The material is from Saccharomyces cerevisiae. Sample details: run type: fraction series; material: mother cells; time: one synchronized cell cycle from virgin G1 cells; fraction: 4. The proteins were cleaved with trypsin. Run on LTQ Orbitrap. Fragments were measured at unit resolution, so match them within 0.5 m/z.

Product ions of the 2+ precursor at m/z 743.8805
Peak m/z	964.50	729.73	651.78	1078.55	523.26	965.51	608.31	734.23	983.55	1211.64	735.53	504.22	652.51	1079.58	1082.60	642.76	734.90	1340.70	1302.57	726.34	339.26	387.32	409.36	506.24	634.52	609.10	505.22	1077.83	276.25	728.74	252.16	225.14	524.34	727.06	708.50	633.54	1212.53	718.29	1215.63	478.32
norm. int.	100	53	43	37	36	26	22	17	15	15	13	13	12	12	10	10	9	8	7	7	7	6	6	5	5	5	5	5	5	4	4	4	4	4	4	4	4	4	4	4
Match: AISHNPDLEVEEK[Label:13C(6)]
Conf.: 0.99
Modifications: a heavy SILAC label on K13
Elemental formula: C57[13C]6H101N17O24
Mass error: +3.9 ppm
Intensity explained: 59%
Bond coverage: 5 of 12
Protein: Essential for maintenance of the cell wall protein 1 (EMW1, P42842)
Residues: 821-833
Organism: Saccharomyces cerevisiae
Precursor neutral mass: 1485.746 Da
Assigned peaks: 964.50: y_8+, 1078.55: y_9+, 1215.63: y_10+, 608.31: y_10++, 1302.57: y_11+, 651.78: y_11++, 708.50: y_12++, 409.36: b_4+, 523.26: b_5+, 642.76: y_11-H2O++, 506.24: b_5-NH3+, 718.29: b_7-NH3+, 734.90: precursor-H2O++, 524.34: b_5+ isotope, 965.51: y_8+ isotope, 1079.58: y_9+ isotope